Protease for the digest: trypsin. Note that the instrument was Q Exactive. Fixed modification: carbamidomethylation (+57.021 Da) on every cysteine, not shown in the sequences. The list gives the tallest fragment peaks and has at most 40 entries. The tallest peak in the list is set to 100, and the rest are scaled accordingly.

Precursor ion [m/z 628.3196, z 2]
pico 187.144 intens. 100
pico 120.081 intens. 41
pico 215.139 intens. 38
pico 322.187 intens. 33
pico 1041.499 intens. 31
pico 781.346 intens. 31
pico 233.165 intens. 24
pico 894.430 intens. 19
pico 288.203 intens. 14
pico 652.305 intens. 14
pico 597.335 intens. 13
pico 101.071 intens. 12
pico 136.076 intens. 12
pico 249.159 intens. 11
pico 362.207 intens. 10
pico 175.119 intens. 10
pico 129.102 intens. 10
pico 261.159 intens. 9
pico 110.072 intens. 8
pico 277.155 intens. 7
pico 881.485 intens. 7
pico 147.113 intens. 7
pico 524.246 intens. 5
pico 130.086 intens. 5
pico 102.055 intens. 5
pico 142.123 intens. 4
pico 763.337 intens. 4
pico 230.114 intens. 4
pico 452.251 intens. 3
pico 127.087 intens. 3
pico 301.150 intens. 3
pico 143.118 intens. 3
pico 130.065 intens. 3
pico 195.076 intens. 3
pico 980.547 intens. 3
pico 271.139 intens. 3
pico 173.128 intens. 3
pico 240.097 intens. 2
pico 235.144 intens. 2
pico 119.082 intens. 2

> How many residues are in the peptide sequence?
It has 10 residues.

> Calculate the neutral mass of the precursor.
From (m/z − 1.00728) × 2 we get 1254.625 Da.

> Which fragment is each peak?
a2 187.144
immonium F 120.081
b2 215.139
y2 322.187
y8 1041.499
y6 781.346
int. IF-CO 233.165
y7 894.430
y5 652.305
immonium Q 101.071
b3 362.207
y1 175.119
int. IF 261.159
y4 524.246
immonium E 102.055
y6-H2O 763.337

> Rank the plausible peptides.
{"TIFIEQSDFR": 0.99}